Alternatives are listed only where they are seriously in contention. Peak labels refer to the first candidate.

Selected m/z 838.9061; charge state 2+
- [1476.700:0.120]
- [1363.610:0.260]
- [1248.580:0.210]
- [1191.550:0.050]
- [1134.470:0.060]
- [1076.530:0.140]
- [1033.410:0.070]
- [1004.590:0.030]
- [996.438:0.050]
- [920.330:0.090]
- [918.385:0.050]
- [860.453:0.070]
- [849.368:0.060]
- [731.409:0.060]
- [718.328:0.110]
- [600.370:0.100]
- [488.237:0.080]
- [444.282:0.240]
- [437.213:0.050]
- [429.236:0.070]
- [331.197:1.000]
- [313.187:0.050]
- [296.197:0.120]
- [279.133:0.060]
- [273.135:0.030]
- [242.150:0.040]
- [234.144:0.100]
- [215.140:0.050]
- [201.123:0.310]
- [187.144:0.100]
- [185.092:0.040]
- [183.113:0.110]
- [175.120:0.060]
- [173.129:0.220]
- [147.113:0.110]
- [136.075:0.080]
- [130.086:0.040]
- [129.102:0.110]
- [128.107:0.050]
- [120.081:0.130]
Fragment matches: {"y1-H2O": 129.102, "y1-NH3": 130.086, "y1": 147.113, "a2": 173.129, "b2-H2O": 183.113, "int(PS)": 185.092, "int(TL-CO)": 187.144, "b2": 201.123, "int(TL)": 215.140, "y2": 234.144, "b3-H2O": 296.197, "y3-H2O": 313.187, "y3": 331.197, "b4": 429.236, "y4": 444.282, "y6": 600.370, "y7": 731.409, "y8": 860.453, "y10": 1076.530, "b11": 1134.470, "y11": 1191.550, "y12": 1248.580, "y13": 1363.610, "y14": 1476.700}
Rank 1: VTLDGDSEEMGVIPSK, near certain
Molecular formula: C70H117N17O28S; Calculated monoisotopic mass: 1675.7975 Da; Share of listed intensity explained: 78%; Cleavages seen: 13 of 15; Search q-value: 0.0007; Neutral mass: 1675.798 Da; Residues whose order the peaks leave open: V1-T2, S7-E8

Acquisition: The sample comes from Mus musculus. Sample details: material: brain. Peptides were generated by digestion with trypsin. Mass spectrometer: Q Exactive.